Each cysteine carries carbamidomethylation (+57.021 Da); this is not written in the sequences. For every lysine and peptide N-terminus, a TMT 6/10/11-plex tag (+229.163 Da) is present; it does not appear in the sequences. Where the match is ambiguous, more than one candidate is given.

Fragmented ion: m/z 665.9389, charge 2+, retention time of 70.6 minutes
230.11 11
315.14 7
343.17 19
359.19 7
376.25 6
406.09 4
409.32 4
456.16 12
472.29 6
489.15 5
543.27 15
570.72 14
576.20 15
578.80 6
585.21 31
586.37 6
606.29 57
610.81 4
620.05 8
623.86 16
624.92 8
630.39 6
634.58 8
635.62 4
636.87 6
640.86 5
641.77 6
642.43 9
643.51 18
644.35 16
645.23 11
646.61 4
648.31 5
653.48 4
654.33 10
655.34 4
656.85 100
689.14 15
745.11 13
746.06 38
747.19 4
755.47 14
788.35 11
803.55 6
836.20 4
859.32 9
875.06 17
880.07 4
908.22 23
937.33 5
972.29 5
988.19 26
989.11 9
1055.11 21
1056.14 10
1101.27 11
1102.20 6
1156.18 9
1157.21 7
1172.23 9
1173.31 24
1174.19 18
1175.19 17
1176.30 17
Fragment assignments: 376.25 -> y1 +K; 489.15 -> y2 +L; 576.20 -> y3 +S; 689.14 -> y4 +I; 788.35 -> y5 +V; 859.32 -> y6 +A; 543.27 -> b3 +ELA; 642.43 -> b4 +V; 755.47 -> b5 +I; 656.85 -> precursor-18^2
Suggested sequence: ELAVISLK - very high, 99%
Calculated monoisotopic mass: 1329.8637 Da
Precursor error: -0.4 ppm
Intensity explained: 24%
Bond coverage: 6 of 7
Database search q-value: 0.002
Measured neutral mass: 1329.863 Da
Order taken from the database: E1-L2

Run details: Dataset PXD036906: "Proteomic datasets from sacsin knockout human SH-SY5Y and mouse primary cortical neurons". Organism of origin: Mus musculus. Digestion enzyme: trypsin. Ions fragmented via CID. Fragment m/z values are accurate only to about 0.5.